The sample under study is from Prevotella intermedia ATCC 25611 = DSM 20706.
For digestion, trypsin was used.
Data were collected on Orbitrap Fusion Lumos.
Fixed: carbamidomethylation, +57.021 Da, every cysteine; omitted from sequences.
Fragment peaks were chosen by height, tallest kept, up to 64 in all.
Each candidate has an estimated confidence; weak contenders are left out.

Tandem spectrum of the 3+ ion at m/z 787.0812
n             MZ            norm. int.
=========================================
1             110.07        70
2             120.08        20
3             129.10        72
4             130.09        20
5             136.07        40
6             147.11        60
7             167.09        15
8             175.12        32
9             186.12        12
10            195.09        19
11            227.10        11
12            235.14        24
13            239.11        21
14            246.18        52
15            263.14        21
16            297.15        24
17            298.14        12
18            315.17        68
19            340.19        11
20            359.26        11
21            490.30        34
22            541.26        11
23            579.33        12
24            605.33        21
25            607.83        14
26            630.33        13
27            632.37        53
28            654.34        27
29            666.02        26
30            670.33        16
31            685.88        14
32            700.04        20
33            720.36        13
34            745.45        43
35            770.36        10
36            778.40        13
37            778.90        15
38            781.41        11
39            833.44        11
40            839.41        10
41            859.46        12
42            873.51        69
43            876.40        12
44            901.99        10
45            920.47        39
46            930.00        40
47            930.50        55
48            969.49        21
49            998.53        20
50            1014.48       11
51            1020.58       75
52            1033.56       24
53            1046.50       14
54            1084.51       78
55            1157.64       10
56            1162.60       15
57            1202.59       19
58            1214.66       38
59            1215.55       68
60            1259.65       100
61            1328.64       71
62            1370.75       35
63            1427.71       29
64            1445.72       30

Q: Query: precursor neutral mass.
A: 2358.222 Da [(m/z − 1.00728) × 3].

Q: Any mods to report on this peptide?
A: The answer is no.

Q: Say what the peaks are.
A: 175.12: y1, 632.37: y6, 745.45: y7, 873.51: y8, 1020.58: y9, 1157.64: y10, 579.33: y10++, 1214.66: y11, 607.83: y11++, 1370.75: y13, 685.88: y13++, 930.00: y18++, 998.53: y19++, 666.02: y19+++, 263.14: b2, 876.40: b8, 1046.50: b10, 1202.59: b12, 670.33: b13++, 235.14: a2, 781.41: precursor-NH3+++, 110.07: imm. H, 120.08: imm. F, 136.07: imm. Y, 930.50: y18++ isotope

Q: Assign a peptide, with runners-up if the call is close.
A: VYTHGGNFIGVGHFQIGSITVR
Match confidence: high
Looks chimeric with: KGEPELSLDDMLVK [z=2] - 147.11: y1, 186.12: b2, 246.18: y2, 315.17: b3, 359.26: y3, 490.30: y4, 541.26: b5, 605.33: y5, 654.34: b6, 720.36: y6, 833.44: y7, 920.47: y8, 969.49: b9, 1033.56: y9, 1084.51: b10, 1162.60: y10, 1215.55: b11, 1259.65: y11, 1328.64: b12, 1427.71: b13, 1445.72: y13